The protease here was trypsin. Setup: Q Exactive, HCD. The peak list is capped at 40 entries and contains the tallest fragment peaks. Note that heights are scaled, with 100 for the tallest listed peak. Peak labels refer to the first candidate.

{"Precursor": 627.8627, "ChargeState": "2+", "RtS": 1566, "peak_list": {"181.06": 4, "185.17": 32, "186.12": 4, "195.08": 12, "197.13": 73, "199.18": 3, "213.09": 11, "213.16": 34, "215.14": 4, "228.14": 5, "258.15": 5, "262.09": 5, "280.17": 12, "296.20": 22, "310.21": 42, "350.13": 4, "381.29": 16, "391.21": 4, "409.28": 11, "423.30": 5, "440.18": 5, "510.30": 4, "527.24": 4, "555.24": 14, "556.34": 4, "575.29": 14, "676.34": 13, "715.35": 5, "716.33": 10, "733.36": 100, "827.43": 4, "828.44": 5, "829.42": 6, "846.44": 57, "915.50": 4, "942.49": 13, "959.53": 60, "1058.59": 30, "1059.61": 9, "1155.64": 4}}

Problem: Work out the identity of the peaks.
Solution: [(575.29, "y6"), (676.34, "y7 +T"), (733.36, "y8 +G"), (846.44, "y9 +I"), (959.53, "y10 +L"), (1058.59, "y11 +V"), (1155.64, "y12 +P"), (197.13, "b2 +VP"), (296.20, "b3 +V"), (409.28, "b4 +L"), (715.35, "y8-H2O"), (716.33, "y8-NH3"), (828.44, "y9-H2O"), (829.42, "y9-NH3"), (381.29, "a4"), (185.17, "internal VL-CO"), (213.16, "internal VL"), (310.21, "internal PVL"), (423.30, "internal PVLI")]

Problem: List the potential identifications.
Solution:
  VPVLIGTGGTNAR (99%)